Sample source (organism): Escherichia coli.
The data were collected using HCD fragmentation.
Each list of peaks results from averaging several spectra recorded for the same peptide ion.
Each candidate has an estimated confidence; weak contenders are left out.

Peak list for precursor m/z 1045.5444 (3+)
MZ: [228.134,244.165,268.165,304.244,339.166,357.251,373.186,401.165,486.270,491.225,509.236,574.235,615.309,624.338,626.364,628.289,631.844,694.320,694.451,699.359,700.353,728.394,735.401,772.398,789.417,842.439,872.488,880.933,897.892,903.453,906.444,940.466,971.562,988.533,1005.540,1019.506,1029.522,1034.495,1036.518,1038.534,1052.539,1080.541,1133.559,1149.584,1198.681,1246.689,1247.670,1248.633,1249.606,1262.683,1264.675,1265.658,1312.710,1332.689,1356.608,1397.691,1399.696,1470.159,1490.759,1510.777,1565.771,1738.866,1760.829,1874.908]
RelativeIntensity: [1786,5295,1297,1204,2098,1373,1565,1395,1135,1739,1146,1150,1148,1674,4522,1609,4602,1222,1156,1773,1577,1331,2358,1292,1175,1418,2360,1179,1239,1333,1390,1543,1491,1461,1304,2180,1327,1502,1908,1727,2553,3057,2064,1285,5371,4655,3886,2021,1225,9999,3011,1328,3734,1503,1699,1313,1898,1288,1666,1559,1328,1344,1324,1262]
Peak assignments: 244.165 (y2), 268.165 (int PLG), 357.251 (y3), 509.236 (b9-NH3^2), 615.309 (y11-NH3^2), 735.401 (y6), 772.398 (b7), 903.453 (b8), 1019.506 (y9-NH3), 1034.495 (b9), 1036.518 (y9), 1133.559 (b10), 1246.689 (y11), 1248.633 (b11), 1490.759 (b13)
Putative peptide: IKNSVETMMVN[Deamidated]LEGVEIPLGMISQYLPK
Confidence: very likely, 90%
Modifications: deamidation on N11
Theoretical neutral mass: 3133.6113 Da
Matched intensity: 24%
Residues whose order the peaks leave open: I1-T7, L12-E13, G14-I17, P18-L19, G20-I22, S23-Y25, P27-K28